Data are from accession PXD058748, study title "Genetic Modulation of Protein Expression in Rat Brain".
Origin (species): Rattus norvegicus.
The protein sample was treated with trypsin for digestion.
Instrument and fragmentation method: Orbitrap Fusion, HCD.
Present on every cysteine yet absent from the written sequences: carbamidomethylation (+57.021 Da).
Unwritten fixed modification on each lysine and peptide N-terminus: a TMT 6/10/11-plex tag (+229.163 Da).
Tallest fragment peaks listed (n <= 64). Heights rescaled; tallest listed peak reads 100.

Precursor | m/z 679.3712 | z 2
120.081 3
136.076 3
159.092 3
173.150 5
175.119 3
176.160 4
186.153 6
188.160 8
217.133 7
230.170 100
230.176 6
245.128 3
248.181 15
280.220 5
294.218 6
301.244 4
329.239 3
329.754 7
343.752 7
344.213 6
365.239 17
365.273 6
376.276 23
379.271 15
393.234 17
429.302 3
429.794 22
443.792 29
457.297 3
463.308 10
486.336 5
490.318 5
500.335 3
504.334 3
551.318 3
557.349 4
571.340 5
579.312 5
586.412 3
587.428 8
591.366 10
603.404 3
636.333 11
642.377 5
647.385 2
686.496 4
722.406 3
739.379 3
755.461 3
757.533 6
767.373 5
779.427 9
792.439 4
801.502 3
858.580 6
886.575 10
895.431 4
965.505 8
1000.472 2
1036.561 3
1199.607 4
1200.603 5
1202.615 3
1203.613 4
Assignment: YWGMQSK
Confidence: 0.99
Lower-ranked matches: none
Precursor error: +0.9 ppm
Intensity explained: 46%
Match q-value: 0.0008
Protein match: Phosphatidylinositol transfer protein, membrane-associated 2 (Pitpnm2, A0A8I6AUE0)
Fragment assignments: [(376.28, "y1"), (463.31, "y2"), (591.37, "y3"), (722.41, "y4"), (779.43, "y5"), (965.51, "y6"), (393.23, "b1"), (579.31, "b2"), (636.33, "b3"), (767.37, "b4"), (895.43, "b5"), (365.24, "a1"), (551.32, "a2"), (739.38, "a4"), (136.08, "imm Y"), (159.09, "imm W"), (230.17, "cleaved tag")]
Another precursor seems to contribute: NLNAIVQK (2+, m/z 679.43): b2 457.30, y2 504.33, b3 571.34, y3 603.40, b4 642.38, b5 755.46